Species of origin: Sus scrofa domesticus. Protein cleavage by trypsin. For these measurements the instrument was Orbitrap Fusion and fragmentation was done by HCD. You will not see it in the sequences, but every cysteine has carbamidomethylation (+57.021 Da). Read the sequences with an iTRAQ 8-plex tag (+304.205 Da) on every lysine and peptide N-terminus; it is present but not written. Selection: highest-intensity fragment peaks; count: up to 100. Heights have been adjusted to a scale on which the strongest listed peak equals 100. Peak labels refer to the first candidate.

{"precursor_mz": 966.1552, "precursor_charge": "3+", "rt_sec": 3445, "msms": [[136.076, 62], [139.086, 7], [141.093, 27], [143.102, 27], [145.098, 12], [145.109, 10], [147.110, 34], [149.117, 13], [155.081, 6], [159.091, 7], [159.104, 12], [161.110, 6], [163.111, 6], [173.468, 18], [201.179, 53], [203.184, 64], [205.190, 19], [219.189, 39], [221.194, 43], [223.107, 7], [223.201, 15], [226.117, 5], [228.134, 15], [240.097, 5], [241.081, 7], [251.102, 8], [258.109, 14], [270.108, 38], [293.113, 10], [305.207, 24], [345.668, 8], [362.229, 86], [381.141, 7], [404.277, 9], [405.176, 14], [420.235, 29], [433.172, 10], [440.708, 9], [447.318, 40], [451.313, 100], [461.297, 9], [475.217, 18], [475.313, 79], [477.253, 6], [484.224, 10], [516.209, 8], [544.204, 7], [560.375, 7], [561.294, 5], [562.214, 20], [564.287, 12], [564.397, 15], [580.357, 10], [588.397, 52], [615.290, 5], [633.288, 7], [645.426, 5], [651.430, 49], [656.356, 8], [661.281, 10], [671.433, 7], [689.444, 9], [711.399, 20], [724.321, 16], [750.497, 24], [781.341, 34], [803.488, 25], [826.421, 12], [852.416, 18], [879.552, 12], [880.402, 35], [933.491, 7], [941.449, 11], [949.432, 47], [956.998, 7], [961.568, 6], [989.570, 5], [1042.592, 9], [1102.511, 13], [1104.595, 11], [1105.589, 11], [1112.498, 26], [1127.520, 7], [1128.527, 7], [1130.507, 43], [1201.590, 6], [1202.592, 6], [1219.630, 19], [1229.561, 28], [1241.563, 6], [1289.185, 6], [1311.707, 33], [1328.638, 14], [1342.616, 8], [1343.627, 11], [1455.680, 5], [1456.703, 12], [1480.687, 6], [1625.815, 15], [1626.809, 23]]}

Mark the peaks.
451.313 [y1 +K]; 564.397 [y2 +I]; 651.430 [y3 +S]; 750.497 [y4 +V]; 879.552 [y5 +E]; 1042.592 [y6 +Y]; 1311.707 [y9 +PGD]; 656.356 [y9++]; 420.235 [b1 +D]; 477.253 [b2 +G]; 564.287 [b3 +S]; 724.321 [b4 +C]; 781.341 [b5 +G]; 880.402 [b6 +V]; 1130.507 [b8 +SY]; 1229.561 [b9 +V]; 1328.638 [b10 +V]; 1456.703 [b11 +Q]; 956.998 [y14-NH3++]; 1201.590 [y19-H2O++]; 949.432 [b7-H2O]; 1112.498 [b8-H2O]; 852.416 [a6]; 1102.511 [a8]; 270.108 [int(PGD)]; 433.172 [int(PGDY)]; 562.214 [int(PGDYE)]; 661.281 [int(PGDYEV)]; 136.076 [imm. Y]

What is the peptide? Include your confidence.
1) DGSCGVSYVVQEPGDYEVSIK [99%]